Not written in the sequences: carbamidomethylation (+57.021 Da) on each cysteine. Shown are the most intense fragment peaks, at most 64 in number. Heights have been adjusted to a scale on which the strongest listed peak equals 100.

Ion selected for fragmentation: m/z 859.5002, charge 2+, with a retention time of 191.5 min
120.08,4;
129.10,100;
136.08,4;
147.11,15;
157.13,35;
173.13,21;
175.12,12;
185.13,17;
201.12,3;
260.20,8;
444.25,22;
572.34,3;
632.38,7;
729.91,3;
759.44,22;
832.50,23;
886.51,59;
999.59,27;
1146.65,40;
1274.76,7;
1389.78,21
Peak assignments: 147.11 (y1) | 260.20 (y2) | 886.51 (y8) | 999.59 (y9) | 1146.65 (y10) | 1274.76 (y11) | 1389.78 (y12) | 759.44 (y13++) | 201.12 (b2) | 444.25 (b4) | 572.34 (b5) | 832.50 (b7) | 729.91 (b13++) | 129.10 (y1-H2O) | 173.13 (a2) | 157.13 (internal AL-CO) | 185.13 (internal AL) | 120.08 (imm. F)
Candidates:
* SIKDKFLPMVVEALK - 99%
Modified residues: none
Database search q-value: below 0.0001
Protein: 4-guanidinobutyraldehyde dehydrogenase (kauB, Q88CA3)
Position in protein: 313-327
Species: Pseudomonas putida

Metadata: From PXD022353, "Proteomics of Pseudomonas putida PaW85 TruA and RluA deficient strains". The sample was sourced from Pseudomonas putida KT2440. Sample details: strain: PaW85 (KT2440 isogenic); material: whole cells; genotype: truA deletion; medium: M9 glucose + casamino acids; time: mid-log phase. Digestion was done with trypsin. Spectra from LTQ Orbitrap XL.